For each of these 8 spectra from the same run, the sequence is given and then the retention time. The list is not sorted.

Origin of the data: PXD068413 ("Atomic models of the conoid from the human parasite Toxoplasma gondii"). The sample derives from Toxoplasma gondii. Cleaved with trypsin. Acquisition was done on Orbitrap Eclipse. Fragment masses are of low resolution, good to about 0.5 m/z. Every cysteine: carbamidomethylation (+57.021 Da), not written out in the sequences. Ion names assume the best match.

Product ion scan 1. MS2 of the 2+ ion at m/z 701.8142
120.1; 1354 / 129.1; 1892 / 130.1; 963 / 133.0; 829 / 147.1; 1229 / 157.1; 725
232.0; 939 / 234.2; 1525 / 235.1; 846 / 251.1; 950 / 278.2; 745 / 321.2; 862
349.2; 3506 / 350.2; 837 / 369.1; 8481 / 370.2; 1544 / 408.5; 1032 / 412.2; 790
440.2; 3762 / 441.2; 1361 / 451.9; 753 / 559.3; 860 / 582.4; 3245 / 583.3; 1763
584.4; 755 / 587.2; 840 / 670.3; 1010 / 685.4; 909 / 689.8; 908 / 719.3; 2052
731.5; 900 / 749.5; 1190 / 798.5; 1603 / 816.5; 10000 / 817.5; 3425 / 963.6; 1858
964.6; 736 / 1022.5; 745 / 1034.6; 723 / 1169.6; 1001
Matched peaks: 147.1 [y1 +K], 234.2 [y2 +S], 582.4 [y6], 719.3 [y7 +H], 816.5 [y8 +P], 963.6 [y9 +F], 1034.6 [y10 +A], 369.1 [b3 +[Gln->pyro-Glu]-QPC], 440.2 [b4 +A], 587.2 [b5 +F], 1022.5 [b10], 1169.6 [b11 +F], 129.1 [y1-H2O], 798.5 [y8-H2O], 412.2 [a4], 559.3 [a5], 120.1 [imm F], 370.2 [b3 13C], 441.2 [b4 13C], 817.5 [y8 13C], 964.6 [y9 13C]
Ranking:
  [Gln->pyro-Glu]-QPCAFPHGSGFSK, almost certain, 99%
Retention time: 44.5 min

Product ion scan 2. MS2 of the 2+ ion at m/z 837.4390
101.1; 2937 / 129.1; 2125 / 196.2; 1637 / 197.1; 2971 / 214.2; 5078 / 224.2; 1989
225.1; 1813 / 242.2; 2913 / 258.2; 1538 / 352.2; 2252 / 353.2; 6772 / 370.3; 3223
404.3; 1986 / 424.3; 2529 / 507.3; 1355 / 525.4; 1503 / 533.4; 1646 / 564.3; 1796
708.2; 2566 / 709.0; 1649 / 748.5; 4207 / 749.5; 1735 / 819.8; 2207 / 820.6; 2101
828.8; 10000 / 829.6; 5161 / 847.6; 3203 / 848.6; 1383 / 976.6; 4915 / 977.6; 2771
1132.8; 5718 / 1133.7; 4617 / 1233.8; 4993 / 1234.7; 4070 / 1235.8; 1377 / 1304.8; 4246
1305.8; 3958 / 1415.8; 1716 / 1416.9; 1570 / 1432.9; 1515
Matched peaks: 404.3 [y3 +KEK], 533.4 [y4 +E], 748.5 [y6 +SQ], 847.6 [y7 +V], 976.6 [y8 +E], 1132.8 [y10 +GV], 1233.8 [y11 +T], 1304.8 [y12 +A], 1432.9 [y13 +Q], 242.2 [b2 +QL], 370.3 [b3 +Q], 129.1 [y1-H2O], 258.2 [y2-H2O], 1415.8 [y13-NH3], 224.2 [b2-H2O], 352.2 [b3-H2O], 353.2 [b3-NH3], 525.4 [b5-NH3], 101.1 [a1], 214.2 [a2], 424.3 [b4-NH3 or y7²⁺], 828.8 [precursor-H2O²⁺], 749.5 [y6 13C], 848.6 [y7 13C], 977.6 [y8 13C], 1133.7 [y10 13C], 1234.7 [y11 13C], 1305.8 [y12 13C], 1416.9 [y13-NH3 13C]
Ranking:
  QLQATGVEVSQEKEK, almost certain, 99%
Retention time: 19.1 min

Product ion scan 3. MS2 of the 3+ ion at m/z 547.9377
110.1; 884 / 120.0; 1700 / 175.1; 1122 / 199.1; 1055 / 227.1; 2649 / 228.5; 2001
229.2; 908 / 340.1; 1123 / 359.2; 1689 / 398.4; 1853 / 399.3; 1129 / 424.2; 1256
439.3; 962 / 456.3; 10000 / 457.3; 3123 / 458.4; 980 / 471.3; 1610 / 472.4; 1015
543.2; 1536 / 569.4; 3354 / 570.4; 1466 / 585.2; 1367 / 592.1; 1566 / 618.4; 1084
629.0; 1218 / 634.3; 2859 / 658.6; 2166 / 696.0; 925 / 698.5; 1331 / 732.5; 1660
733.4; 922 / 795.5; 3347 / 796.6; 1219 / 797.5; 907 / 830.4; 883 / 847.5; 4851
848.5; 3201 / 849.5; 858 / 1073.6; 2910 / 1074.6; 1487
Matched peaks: 175.1 [y1 +R], 359.2 [y3 +PS], 456.3 [y4 +P], 569.4 [y5 +L], 698.5 [y6 +E], 795.5 [y7 +P], 398.4 [y7²⁺], 471.3 [b4], 618.4 [b5 +F], 732.5 [b6 +N], 847.5 [b7 +D], 424.2 [b7²⁺], 1073.6 [b9 +PE], 439.3 [y4-NH3], 830.4 [b7-NH3], 120.0 [imm F], 457.3 [y4 13C], 570.4 [y5 13C], 733.4 [b6 13C], 796.6 [y7 13C], 848.5 [b7 13C], 1074.6 [b9 13C]
Ranking:
  ARQDFNDPELPPSR, almost certain, 99%
Retention time: 32.6 min

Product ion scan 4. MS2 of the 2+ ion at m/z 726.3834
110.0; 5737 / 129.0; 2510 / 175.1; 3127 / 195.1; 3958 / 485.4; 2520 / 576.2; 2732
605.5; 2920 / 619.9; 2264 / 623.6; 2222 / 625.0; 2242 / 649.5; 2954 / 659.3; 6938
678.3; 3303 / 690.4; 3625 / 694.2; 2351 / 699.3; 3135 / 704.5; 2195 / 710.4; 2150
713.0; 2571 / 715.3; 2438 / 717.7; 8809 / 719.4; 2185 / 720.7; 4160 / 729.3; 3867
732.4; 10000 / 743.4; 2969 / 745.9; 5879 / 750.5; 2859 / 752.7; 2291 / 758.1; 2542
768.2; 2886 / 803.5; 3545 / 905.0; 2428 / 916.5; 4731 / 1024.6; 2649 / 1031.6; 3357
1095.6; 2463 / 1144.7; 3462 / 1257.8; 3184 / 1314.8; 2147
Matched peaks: 175.1 [y1 +R], 732.4 [y8], 803.5 [y9 +A], 916.5 [y10 +L], 1031.6 [y11 +D], 1144.7 [y12 +I], 1257.8 [y13 +L], 1314.8 [y14 +G], 195.1 [b2 +HG], 649.5 [b6], 717.7 [precursor-H2O²⁺]
Ranking:
  HGLIDLAPSGTGASR, almost certain, 99%
Retention time: 43.3 min

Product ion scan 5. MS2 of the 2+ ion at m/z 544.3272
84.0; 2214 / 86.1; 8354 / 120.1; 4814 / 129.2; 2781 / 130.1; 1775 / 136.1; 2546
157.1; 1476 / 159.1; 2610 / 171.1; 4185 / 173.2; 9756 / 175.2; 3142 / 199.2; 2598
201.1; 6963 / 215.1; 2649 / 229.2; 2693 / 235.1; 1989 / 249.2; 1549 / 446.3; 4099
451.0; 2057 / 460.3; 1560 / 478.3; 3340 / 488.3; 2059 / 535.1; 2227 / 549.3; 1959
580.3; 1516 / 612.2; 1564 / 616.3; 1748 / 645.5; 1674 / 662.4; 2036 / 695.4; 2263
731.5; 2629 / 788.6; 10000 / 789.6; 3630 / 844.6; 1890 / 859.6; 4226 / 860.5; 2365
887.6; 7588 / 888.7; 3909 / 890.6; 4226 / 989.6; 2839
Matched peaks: 175.2 [y1 +R], 446.3 [y4 +GTL], 731.5 [y7 +SVV], 788.6 [y8 +G], 887.6 [y9 +V], 201.1 [b2 +SI], 157.1 [y1-H2O], 173.2 [a2], 86.1 [imm L/I], 789.6 [y8 13C], 888.7 [y9 13C]
Ranking:
  SIVGSVVGTLR, almost certain, 99%
Retention time: 64.1 min

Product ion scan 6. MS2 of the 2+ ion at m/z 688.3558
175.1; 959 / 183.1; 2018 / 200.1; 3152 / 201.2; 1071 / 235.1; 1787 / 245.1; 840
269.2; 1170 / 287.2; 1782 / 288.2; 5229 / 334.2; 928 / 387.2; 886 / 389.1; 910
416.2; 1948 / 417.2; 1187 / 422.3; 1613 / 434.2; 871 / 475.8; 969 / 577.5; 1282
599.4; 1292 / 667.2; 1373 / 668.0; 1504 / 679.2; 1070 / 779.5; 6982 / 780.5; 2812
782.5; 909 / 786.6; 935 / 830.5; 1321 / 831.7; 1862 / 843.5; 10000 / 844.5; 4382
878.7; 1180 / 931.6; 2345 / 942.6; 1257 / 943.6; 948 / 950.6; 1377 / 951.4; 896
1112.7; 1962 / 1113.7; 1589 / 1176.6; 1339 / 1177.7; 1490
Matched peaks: 175.1 [y1 +R], 288.2 [y2 +L], 599.4 [y5 +PVD], 843.5 [y7 +PM[Oxidation]], 422.3 [y7²⁺], 942.6 [y8 +V], 1176.6 [y10 +SF], 200.1 [b2 +AQ], 287.2 [b3 +S], 434.2 [b4 +F], 183.1 [b2-NH3], 269.2 [b3-H2O], 416.2 [b4-H2O], 844.5 [y7 13C], 943.6 [y8 13C]
Ranking:
  AQSFVPM[Oxidation]PVDLR, almost certain, 99%
Retention time: 64.0 min

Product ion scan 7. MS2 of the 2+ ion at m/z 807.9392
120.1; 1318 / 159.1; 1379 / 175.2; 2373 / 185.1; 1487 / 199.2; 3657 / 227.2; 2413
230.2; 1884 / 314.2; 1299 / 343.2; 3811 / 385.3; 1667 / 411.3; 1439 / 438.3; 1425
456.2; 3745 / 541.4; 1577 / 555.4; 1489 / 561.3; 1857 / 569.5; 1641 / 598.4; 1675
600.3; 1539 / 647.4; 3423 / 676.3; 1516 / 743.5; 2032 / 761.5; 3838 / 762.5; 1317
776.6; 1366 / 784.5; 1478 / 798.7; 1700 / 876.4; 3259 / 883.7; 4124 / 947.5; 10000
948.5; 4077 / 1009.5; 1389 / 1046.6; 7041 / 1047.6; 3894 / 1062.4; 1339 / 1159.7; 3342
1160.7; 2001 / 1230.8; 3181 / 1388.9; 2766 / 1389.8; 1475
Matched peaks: 175.2 [y1 +R], 561.3 [y4 +EQE], 761.5 [y6 +SI], 876.4 [y7 +D], 947.5 [y8 +A], 1046.6 [y9 +V], 1159.7 [y10 +L], 1230.8 [y11 +A], 1388.9 [y13 +SA], 227.2 [b2 +LI], 314.2 [b3 +S], 385.3 [b4 +A], 456.2 [b5 +A], 569.5 [b6 +L], 743.5 [y6-H2O], 438.3 [b5-H2O], 199.2 [a2], 541.4 [a6], 762.5 [y6 13C], 948.5 [y8 13C], 1047.6 [y9 13C], 1160.7 [y10 13C], 1389.8 [y13 13C]
Ranking:
  LISAALVADSIEQER, almost certain, 99%
Retention time: 76.3 min

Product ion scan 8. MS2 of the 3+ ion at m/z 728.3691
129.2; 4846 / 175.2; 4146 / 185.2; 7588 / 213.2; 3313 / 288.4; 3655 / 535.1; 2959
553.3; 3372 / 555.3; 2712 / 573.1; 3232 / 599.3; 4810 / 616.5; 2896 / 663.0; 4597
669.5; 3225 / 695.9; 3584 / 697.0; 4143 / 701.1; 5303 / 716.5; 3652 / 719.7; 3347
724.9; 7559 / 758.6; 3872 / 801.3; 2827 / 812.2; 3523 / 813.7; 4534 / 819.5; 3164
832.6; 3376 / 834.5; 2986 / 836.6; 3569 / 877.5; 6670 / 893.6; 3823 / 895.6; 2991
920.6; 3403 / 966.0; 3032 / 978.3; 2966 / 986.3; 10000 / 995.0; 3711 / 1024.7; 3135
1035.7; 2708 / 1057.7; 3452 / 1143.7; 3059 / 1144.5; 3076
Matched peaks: 175.2 [y1 +R], 288.4 [y2 +L], 877.5 [y7], 1143.7 [y9 +HE], 701.1 [y11²⁺ +WA], 801.3 [y13²⁺ +SL], 836.6 [y14²⁺ +A], 893.6 [y15²⁺ +N], 986.3 [y17²⁺ +NA], 1035.7 [y18²⁺ +V], 213.2 [b2 +LV], 819.5 [b15²⁺], 185.2 [a2], 555.3 [a6]
Ranking:
  LVNANASLWAHEPSFEELR, almost certain, 99%
Retention time: 75.1 min